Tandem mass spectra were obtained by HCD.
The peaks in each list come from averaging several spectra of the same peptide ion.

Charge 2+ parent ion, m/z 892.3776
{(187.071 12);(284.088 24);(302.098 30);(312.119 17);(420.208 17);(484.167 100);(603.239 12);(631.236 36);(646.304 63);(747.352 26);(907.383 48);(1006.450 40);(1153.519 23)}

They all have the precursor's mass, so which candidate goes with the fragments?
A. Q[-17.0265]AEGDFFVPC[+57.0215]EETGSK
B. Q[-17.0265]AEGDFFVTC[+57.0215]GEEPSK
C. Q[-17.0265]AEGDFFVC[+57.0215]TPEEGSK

The answer is Q[-17.0265]AEGDFFVC[+57.0215]TPEEGSK, option C. Looking at matched b and y ions, we get 6 for A, 7 for B and 9 for C.

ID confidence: 0.99
Peaks accounted for: 484.17 b5; 646.30 y6; 907.38 y8; 1006.45 y9; 631.24 b6; 302.10 internal-EGD; 747.35 y7; 284.09 internal-EGD-H2O; 1153.52 y10; 312.12 b3; 420.21 y4; 187.07 internal-EG; 603.24 a6